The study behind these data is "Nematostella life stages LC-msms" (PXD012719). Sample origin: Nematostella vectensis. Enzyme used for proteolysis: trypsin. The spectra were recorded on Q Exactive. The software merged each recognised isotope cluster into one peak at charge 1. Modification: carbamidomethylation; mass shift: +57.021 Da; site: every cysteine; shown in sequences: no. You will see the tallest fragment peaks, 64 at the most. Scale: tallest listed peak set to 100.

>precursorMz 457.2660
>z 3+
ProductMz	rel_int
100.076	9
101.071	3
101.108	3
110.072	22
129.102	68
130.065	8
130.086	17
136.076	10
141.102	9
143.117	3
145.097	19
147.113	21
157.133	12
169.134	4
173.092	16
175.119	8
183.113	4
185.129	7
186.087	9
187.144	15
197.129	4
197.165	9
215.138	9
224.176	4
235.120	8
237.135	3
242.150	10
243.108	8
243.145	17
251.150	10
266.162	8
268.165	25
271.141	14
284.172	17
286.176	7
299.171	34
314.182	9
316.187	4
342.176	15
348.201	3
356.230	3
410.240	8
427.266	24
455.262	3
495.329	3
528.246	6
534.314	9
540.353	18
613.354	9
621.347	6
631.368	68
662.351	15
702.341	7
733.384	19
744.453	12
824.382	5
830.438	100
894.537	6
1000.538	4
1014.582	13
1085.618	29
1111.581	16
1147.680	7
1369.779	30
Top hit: KLQGLPAMRPMK
Certainty: 0.99
Also possible: none found
Theoretical neutral mass: 1368.7734 Da; Mass error: +2.0 ppm; Matched intensity: 46%; Backbone bonds with an ion: 7 of 11; Protein: Large ribosomal subunit protein eL34 (NEMVEDRAFT_v1g237122, A7SCX9); Position in protein: 50-61; Precursor neutral mass: 1368.776 Da; Stretches of unproven order: L2-Q3, M8-M11
Explained peaks:
- Imm-Q, 101.071
- a_1, 101.108
- y_1-H2O, 129.102
- y_1-NH3, 130.086
- y_1, 147.113
- b_2-H2O, 224.176
- int(GLP), 268.165
- int(LQG), 299.171
- b_4-NH3, 410.240
- b_4, 427.266
- b_5, 540.353
- y_11++, 621.347
- y_5, 662.351
- y_6, 733.384
- y_7, 830.438
- y_9, 1000.538
- y_10-NH3, 1111.581
- prec, 1369.779